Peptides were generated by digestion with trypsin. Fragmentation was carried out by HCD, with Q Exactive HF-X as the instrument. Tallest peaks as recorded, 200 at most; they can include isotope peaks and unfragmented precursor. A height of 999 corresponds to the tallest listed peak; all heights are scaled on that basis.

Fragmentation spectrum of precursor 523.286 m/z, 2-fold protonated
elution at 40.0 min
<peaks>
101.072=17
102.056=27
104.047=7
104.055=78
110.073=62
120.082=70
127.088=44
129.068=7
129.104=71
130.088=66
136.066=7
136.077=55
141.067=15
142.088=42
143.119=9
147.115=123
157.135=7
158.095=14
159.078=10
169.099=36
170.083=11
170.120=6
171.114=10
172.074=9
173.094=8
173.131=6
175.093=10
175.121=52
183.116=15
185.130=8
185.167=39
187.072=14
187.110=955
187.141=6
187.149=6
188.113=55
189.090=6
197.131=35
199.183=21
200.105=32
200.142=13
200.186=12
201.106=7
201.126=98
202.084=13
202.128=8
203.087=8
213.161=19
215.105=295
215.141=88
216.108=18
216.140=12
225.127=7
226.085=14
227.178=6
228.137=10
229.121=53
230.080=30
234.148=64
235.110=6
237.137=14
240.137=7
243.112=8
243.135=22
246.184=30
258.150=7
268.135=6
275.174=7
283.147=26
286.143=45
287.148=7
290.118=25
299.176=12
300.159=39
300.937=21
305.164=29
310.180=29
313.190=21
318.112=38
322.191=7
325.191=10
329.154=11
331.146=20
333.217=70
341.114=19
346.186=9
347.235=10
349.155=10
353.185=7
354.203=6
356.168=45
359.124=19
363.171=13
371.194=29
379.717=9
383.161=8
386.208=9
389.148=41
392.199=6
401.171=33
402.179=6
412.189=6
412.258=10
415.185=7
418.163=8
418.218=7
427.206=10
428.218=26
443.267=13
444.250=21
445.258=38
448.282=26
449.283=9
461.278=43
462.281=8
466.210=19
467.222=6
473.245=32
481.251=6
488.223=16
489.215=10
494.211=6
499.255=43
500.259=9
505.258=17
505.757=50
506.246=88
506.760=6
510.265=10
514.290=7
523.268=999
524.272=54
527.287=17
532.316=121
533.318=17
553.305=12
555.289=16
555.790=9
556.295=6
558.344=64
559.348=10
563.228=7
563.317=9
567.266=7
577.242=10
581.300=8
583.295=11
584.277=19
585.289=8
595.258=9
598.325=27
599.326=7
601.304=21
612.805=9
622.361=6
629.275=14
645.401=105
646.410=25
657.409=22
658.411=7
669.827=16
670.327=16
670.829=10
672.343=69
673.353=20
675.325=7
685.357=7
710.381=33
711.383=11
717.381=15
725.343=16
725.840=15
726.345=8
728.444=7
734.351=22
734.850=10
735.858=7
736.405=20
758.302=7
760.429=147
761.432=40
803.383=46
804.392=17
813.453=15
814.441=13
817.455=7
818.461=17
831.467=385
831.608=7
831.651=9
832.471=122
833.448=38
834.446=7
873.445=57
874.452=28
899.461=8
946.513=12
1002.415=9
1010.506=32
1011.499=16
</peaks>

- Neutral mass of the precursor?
  1044.557 Da; that is (m/z − 1.00728) times 2.

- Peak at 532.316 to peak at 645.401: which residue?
  Gap: 113.085 | Match: leucine or isoleucine (L/I) | Residue mass: 113.084

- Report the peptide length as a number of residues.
  10 amino acid residues.

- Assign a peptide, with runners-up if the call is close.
  1. DVADLAQVSK: 0.99

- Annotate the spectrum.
  101.072 is immonium Q | 129.104 is y1-H2O | 130.088 is y1-NH3 | 143.119 is internal VA-CO | 147.115 is y1 | 157.135 is internal LA-CO | 159.078 is internal AD-CO | 171.114 is internal VA | 185.130 is internal LA | 187.072 is internal AD | 187.110 is a2 | 188.113 is a2 13C | 200.105 is internal AQ | 200.142 is internal QV-CO | 215.105 is b2 | 216.108 is b2 13C | 228.137 is internal QV | 234.148 is y2 | 258.150 is a3 | 268.135 is b3-H2O | 286.143 is b3 | 287.148 is b3 13C | 299.176 is internal AQV | 300.159 is internal ADL | 313.190 is internal LAQ | 333.217 is y3 | 383.161 is b4-H2O | 386.208 is internal AQVS | 401.171 is b4 | 412.258 is internal LAQV | 428.218 is internal DLAQ | 443.267 is y4-H2O | 444.250 is y4-NH3 | 461.278 is y4 | 462.281 is y4 13C | 532.316 is y5 | 533.318 is y5 13C | 585.289 is b6 | 645.401 is y6 | 646.410 is y6 13C | 760.429 is y7 | 761.432 is y7 13C | 813.453 is y8-H2O | 814.441 is y8-NH3 | 831.467 is y8 | 832.471 is y8 13C | 899.461 is b9
Apparently also in the isolation window: VENDVHYFDTTVK (3+), giving 229.121 is b2 | 246.184 is y2 | 347.235 is y3 | 448.282 is y4 | 710.381 is y6 | 873.445 is y7 | 1010.506 is y8